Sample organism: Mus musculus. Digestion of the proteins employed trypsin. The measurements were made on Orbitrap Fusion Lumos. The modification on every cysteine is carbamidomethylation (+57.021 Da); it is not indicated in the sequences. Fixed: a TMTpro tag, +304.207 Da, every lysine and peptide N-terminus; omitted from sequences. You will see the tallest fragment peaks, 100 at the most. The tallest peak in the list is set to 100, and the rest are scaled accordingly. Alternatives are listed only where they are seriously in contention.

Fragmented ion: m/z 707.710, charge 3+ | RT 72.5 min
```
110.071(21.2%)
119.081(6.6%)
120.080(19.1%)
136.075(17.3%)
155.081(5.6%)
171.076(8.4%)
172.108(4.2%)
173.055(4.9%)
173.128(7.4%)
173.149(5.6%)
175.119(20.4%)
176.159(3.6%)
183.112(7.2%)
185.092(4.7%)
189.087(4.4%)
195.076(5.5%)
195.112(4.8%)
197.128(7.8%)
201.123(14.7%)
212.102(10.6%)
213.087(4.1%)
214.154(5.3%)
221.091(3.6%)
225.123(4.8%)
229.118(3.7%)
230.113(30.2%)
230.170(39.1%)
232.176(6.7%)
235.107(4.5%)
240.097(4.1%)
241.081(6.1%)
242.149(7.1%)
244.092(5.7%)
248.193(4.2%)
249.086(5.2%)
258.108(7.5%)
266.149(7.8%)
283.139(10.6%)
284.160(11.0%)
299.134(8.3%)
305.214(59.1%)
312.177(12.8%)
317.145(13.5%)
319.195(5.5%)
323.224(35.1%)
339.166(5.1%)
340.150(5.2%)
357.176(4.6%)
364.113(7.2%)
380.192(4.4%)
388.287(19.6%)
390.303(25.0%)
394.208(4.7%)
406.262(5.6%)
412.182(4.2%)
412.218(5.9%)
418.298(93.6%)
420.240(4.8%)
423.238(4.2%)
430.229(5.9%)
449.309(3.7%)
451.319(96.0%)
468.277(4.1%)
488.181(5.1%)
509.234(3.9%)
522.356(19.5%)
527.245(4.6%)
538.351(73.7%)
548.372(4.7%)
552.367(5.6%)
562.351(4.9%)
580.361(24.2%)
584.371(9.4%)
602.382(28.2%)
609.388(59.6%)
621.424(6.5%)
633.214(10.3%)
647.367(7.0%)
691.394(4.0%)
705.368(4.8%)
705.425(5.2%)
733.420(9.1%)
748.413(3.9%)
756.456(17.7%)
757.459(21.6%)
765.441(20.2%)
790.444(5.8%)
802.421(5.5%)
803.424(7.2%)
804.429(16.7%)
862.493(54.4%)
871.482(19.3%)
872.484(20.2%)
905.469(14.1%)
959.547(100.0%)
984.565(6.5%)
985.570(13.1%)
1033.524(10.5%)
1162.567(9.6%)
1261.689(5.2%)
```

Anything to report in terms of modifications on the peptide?
Negative.

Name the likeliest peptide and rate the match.
LPSMGDQEPPGQEK
Assignment confidence: very strong, 99%

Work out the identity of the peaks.
283.139	internal PGQ
305.214	tag ion
380.192	internal PPGQ
390.303	a1
412.182	internal PGQE
418.298	b1
423.238	y5-17^2
451.319	y1
488.181	internal PSMGD
509.234	internal PPGQE
562.351	y2-18
580.361	y2
584.371	b3-18
602.382	b3
691.394	y3-17
705.425	a4
733.420	b4
748.413	y4-17
765.441	y4
790.444	b5
862.493	y5
905.469	b6
959.547	y6
1033.524	b7
1162.567	b8

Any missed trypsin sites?
Missed cleavages: none.

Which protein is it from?
Cystine/glutamate transporter (Slc7a11, Q9WTR6), residues 24 to 37.